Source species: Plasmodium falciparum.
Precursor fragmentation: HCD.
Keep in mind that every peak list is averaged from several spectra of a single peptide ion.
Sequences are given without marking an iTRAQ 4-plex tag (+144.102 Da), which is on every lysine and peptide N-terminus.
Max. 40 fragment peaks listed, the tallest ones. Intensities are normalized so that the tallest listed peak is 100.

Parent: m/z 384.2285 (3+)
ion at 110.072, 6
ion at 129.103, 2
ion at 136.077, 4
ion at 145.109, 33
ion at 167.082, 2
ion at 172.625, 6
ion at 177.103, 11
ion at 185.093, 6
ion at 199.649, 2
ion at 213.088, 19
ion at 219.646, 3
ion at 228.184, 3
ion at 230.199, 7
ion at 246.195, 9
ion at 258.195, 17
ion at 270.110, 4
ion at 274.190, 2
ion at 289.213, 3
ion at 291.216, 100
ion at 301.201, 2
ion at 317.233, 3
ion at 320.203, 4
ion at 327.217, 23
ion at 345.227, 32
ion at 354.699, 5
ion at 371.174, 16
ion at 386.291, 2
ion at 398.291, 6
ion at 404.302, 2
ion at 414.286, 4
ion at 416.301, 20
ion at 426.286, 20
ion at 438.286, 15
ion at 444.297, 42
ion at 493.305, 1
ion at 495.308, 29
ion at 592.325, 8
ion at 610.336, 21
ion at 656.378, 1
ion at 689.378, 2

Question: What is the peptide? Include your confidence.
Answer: LSVPDGFK 0.99

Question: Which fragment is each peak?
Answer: 291.216 y1 +K, 438.286 y2 +F, 219.646 y2(2+), 495.308 y3 +G, 610.336 y4 +D, 258.195 b1 +L, 345.227 b2 +S, 444.297 b3 +V, 656.378 b5 +PD, 274.190 y1-NH3, 592.325 y4-H2O, 689.378 y5-H2O, 327.217 b2-H2O, 426.286 b3-H2O, 230.199 a1, 317.233 a2, 416.301 a3, 185.093 int PD-CO, 213.088 int PD, 270.110 int PDG, 145.109 whole tag

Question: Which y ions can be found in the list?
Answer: y1, y2, y3 and y4.